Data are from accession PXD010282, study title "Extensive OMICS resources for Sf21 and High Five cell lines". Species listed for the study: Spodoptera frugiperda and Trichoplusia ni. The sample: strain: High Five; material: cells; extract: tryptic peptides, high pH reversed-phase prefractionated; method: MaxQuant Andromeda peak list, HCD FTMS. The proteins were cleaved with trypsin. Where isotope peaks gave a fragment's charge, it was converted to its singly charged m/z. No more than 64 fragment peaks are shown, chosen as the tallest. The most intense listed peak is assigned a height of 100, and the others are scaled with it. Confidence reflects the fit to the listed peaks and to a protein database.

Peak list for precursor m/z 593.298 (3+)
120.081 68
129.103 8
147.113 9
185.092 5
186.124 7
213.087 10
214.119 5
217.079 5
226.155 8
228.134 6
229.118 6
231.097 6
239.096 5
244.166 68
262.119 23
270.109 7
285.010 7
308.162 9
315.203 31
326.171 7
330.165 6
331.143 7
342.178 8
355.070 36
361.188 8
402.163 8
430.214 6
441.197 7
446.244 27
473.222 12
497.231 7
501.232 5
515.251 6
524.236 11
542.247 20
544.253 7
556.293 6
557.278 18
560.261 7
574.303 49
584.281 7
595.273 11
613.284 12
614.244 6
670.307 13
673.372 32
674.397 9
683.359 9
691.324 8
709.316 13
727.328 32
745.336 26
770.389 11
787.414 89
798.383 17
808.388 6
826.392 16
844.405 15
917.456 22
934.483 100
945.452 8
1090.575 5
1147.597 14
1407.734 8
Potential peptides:
1. ETIDTAGGVFNVQMAPK (very high, 99%)
Elemental formula: C77H124N20O26S; Share of listed intensity explained: 78%; Species: Trichoplusia ni; Observed mass: 1776.872 Da
Ion assignments:
120.081  imm. F
129.103  y1-H2O
147.113  y1
186.124  internal NV-CO
213.087  b2-H2O
214.119  internal NV
226.155  y2-H2O
228.134  internal VQ
229.118  internal ID
231.097  b2
244.166  y2
262.119  internal FN
315.203  y3
326.171  b3-H2O
330.165  internal TID
331.143  internal QMA
342.178  internal NVQ
361.188  internal VFN
430.214  internal VQMA
441.197  b4-H2O
446.244  y4
473.222  internal NVQM
542.247  b5-H2O
557.278  y5-NH3
560.261  b5
574.303  y5
613.284  b6-H2O
670.307  b7-H2O
673.372  y6
727.328  b8-H2O
745.336  b8
770.389  y7-NH3
787.414  y7
826.392  b9-H2O
844.405  b9
917.456  y8-NH3
934.483  y8
1090.575  y10
1147.597  y11